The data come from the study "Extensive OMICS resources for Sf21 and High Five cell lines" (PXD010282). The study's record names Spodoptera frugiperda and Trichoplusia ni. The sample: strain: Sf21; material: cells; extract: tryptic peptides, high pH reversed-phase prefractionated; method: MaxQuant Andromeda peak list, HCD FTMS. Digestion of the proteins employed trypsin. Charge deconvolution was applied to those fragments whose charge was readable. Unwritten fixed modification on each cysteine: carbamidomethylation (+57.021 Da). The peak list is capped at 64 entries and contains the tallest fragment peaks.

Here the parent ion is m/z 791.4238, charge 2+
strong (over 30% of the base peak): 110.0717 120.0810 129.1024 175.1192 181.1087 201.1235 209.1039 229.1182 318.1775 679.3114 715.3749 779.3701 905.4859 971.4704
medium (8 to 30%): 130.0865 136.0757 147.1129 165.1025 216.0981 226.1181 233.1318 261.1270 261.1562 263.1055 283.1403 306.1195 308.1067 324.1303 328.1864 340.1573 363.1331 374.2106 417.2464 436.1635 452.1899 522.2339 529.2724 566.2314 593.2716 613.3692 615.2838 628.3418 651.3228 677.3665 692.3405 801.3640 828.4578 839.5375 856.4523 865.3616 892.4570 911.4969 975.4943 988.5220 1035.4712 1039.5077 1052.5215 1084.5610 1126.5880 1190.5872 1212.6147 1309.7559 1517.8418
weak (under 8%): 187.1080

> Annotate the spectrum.
imm H at 110.0717; y1-H2O at 129.1024; y1-NH3 at 130.0865; y1 at 147.1129; a2 at 181.1087; b2 at 209.1039; y2 at 261.1562; b3-H2O at 306.1195; y3 at 318.1775; b3 at 324.1303; internal-LIM[+15.9949] at 374.2106; y4 at 417.2464; b4 at 452.1899; b5 at 566.2314; y6-CH4SO at 613.3692; a6 at 651.3228; y6 at 677.3665; b6 at 679.3114; y8-CH4SO at 839.5375; b8 at 905.4859; b9-CH4SO at 988.5220; b9 at 1052.5215; y12-CH4SO at 1309.7559

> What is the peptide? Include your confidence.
{"HADQNILIM[+15.9949]LVGNK": "high, 99%"}

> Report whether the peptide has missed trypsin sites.
The peptide contains none.